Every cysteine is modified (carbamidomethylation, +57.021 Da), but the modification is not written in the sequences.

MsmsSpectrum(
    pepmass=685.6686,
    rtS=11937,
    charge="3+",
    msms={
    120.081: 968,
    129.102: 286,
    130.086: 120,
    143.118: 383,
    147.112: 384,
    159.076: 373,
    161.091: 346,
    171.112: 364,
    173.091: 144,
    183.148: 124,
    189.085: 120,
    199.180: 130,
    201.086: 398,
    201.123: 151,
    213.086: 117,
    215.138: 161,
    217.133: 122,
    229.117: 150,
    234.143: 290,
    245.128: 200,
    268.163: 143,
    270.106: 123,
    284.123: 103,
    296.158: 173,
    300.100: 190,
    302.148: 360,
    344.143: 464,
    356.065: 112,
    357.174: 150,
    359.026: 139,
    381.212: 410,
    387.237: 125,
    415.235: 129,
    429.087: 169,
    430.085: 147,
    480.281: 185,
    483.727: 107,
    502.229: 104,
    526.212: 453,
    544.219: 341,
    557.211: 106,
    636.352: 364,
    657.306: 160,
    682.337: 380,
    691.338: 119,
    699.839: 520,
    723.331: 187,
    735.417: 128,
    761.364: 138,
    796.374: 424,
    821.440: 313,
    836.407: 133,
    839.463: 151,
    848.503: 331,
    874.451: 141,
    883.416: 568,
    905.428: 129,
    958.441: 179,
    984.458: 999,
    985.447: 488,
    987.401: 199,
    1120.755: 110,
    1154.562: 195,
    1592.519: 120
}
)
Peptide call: EAIDDIPFGITSNSDVFSK
Est. probability: 0.99
Formula: C91H139N21O33; Mass error: -0.2 ppm; Explained intensity: 67%; Bond coverage: 13 of 18; From protein: Protein disulfide-isomerase (P4HB, P07237); Position in protein: 177-195; Protein's organism: Homo sapiens; Precursor neutral mass: 2053.984 Da
Fragment annotation: 984.458 is y9; 120.081 is imm F; 883.416 is y8; 699.839 is y13++; 344.143 is IDD internal; 526.212 is b5-H2O; 796.374 is y7; 381.212 is y3; 201.086 is b2; 147.112 is y1; 143.118 is GI-CO internal; 682.337 is y6; 171.112 is GI internal; 302.148 is PFG internal; 161.091 is TS-CO internal; 544.219 is b5; 234.143 is y2; 129.102 is y1-H2O; 245.128 is PF internal; 1154.562 is y11; 480.281 is y4; 958.441 is b9; 296.158 is b3-H2O; 215.138 is IT internal; 657.306 is b6; 201.123 is ID-CO internal; 229.117 is ID internal; 173.091 is a2; 415.235 is IPFG internal; 217.133 is PF-CO internal; 130.086 is y1-NH3; 189.085 is TS internal; 691.338 is y13-NH3++; 483.727 is y9-H2O++

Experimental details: The biological material was derived from Homo sapiens. Experimental condition: material: colorectal tissue, microdissected cells (FFPE); clinical group: normal mucosa. Acquired with HCD fragmentation.